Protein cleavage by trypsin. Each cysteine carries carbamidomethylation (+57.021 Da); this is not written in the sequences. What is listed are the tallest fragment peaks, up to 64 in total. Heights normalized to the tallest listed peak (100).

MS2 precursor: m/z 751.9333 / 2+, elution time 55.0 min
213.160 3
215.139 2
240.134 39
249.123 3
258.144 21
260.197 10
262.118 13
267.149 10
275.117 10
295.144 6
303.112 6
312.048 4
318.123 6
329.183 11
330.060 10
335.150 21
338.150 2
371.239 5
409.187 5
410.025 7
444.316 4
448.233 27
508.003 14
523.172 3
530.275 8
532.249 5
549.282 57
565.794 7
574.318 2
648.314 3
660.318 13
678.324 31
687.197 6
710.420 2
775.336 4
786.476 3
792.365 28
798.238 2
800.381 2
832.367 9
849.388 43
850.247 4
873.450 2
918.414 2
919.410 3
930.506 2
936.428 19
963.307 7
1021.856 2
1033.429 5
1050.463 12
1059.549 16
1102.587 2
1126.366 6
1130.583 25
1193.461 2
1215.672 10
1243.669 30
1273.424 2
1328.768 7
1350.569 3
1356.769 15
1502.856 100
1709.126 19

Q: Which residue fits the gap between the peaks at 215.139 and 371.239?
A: The spacing of 156.100 matches arginine (R), whose residue mass is 156.101.

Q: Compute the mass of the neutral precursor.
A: That works out to 1501.852 Da: (m/z − 1.00728) × 2.

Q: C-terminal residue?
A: Lysine (K)

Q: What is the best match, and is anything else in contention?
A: TLRPLEYGEALLK - 0.99

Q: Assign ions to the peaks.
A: 215.139 = b2, 260.197 = y2, 371.239 = b3, 444.316 = y4, 530.275 = b9²⁺, 565.794 = b10²⁺, 710.420 = b6, 930.506 = b8, 1059.549 = b9, 1102.587 = a10, 1130.583 = b10, 1215.672 = a11, 1243.669 = b11, 1356.769 = b12, 1502.856 = prec